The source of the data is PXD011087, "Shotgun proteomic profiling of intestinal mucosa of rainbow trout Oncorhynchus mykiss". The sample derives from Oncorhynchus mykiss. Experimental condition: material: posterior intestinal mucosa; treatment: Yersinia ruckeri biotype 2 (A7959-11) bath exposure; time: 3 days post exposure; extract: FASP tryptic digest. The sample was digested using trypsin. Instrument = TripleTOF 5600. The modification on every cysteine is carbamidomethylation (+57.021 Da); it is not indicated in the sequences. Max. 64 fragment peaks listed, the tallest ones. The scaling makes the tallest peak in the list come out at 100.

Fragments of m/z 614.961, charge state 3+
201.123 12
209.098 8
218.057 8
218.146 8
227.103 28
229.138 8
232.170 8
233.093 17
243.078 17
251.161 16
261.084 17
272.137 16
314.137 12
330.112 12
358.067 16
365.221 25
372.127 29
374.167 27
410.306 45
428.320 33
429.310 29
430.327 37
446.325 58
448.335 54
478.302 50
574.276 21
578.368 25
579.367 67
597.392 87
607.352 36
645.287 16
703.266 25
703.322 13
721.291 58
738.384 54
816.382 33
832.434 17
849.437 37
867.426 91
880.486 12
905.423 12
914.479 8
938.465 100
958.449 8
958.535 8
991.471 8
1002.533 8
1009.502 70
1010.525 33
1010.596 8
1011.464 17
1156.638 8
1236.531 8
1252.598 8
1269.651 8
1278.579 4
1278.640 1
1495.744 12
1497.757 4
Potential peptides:
1. EMSPEFIAAEMELFAK, 99%
Molecular formula: C83H127N17O26S2 | Calculated mass: 1841.8580 Da | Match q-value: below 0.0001 | Precursor neutral mass: 1841.861 Da
Marked peaks: y2-NH3 201.123, y2 218.146, int. PE 227.103, a2 233.093, b2-H2O 243.078, int. SPE 314.137, b3-H2O 330.112, y3 365.221, y4 478.302, y5 607.352, b6-H2O 703.266, b6 721.291, y6 738.384, y7 867.426, b8 905.423, y8 938.465, b9-H2O 958.449, y9 1009.502, b11 1236.531, y11 1269.651, y13 1495.744